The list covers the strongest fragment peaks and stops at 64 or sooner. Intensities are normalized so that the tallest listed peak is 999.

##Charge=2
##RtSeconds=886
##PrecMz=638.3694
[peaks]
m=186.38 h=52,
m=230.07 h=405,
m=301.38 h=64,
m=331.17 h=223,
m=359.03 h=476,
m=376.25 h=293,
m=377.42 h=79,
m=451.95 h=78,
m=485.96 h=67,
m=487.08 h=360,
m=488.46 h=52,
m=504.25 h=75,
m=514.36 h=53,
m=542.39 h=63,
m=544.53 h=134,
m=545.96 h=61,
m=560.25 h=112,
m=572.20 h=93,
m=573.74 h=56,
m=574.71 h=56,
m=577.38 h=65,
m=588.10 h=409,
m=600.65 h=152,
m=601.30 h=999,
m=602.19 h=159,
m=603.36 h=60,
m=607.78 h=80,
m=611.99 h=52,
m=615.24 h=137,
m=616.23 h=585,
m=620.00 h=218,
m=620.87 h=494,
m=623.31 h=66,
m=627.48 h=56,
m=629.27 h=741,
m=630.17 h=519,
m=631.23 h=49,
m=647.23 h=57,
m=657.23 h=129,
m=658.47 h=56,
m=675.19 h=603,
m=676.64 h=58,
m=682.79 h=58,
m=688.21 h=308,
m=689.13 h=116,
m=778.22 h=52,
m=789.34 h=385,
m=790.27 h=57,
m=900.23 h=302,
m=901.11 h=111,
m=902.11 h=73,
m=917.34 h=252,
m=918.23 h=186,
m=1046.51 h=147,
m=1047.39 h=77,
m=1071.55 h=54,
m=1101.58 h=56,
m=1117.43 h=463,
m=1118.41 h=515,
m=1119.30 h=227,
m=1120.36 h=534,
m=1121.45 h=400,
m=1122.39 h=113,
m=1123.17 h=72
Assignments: 601.30: y3, 629.27: prec-H2O 2+, 675.19: b4, 359.03: b1, 588.10: b3, 789.34: y5, 487.08: b2, 688.21: y4, 900.23: b6, 376.25: y1, 917.34: y6, 331.17: a1, 918.23: y6 isotope, 602.19: y3 isotope, 657.23: b4-H2O, 689.13: y4 isotope, 560.25: a3, 901.11: b6 isotope, 377.42: y1 isotope, 504.25: y2, 790.27: y5 isotope, 647.23: a4
Peptide matches:
* (+229.16)-EQTSPQK(+229.16) (95%)
Mass error: +0.5 ppm
Bond coverage: 6 of 6
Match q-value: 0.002
Protein: Protein ELYS (Ahctf1, Q8CJF7)
Protein positions: 1977-1983
Taxon: Mus musculus
Precursor neutral mass: 1274.724 Da
Order taken from the database: none

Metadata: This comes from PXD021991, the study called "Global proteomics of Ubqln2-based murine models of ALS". Organisms in this study: Homo sapiens and Mus musculus. Sample conditions: material: hippocampus; tmt channels: Ubqln2 knockout and wild type littermates mixed; method: TMT10-plex SPS-MS3, Orbitrap Fusion; fraction: 10. Protease: trypsin. Peptides were fragmented with CID. Fragment masses are of low resolution, good to about 0.5 m/z.